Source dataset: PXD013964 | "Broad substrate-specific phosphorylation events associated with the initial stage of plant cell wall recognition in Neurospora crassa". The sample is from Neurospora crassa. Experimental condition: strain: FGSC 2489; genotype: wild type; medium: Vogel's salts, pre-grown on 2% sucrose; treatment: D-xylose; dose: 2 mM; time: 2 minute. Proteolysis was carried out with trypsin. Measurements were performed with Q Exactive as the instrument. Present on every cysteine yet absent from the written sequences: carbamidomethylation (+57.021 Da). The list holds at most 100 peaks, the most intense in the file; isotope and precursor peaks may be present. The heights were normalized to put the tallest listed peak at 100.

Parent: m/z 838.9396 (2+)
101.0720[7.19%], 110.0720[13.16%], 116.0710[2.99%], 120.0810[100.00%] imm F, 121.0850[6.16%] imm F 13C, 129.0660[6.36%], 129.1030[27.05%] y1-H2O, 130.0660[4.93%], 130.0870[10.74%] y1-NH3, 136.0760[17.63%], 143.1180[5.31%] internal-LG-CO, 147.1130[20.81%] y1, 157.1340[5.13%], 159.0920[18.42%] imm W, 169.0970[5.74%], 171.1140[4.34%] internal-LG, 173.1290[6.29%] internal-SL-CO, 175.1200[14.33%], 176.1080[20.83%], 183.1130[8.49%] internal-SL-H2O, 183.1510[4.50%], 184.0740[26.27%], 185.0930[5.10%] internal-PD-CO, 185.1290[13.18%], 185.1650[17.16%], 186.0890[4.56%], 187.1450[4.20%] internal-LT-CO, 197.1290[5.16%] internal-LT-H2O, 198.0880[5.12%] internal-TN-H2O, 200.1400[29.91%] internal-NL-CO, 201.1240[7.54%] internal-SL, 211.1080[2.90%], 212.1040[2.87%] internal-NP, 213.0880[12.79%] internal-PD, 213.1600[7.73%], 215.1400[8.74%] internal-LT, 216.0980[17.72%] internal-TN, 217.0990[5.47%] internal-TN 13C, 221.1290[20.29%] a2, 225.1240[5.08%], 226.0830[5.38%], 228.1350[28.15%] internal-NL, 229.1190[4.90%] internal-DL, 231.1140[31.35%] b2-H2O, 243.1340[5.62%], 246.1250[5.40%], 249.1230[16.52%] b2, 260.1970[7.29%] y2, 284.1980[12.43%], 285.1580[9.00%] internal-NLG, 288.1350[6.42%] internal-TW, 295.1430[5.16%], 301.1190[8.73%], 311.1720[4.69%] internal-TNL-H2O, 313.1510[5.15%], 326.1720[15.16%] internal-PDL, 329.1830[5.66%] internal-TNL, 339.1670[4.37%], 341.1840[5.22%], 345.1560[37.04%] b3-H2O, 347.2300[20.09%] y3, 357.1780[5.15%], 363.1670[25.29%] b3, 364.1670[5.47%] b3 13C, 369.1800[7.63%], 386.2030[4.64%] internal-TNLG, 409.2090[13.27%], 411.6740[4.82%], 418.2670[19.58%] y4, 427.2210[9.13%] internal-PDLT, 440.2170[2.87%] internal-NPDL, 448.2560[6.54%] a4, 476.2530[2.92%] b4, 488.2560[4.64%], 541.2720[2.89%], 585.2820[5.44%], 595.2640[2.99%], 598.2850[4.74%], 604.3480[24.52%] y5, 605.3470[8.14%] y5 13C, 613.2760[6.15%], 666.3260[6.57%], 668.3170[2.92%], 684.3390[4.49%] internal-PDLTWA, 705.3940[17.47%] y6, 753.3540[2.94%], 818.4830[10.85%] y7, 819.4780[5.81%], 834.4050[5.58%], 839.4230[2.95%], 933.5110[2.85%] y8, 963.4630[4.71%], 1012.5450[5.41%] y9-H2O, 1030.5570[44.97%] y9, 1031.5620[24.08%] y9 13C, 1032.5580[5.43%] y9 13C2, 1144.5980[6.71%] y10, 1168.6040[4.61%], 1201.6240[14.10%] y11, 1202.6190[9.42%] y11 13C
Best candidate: FTNLGNPDLTWASLK - 99%
Mods: none
Chemical formula: C77H117N19O23
Explained intensity: 70%
Backbone bonds with an ion: 13 of 14
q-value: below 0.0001
Protein: Nuclear pore complex subunit Nup192 (NCU00273, Q7RZU0)
Organism: Neurospora crassa
Precursor neutral mass: 1675.865 Da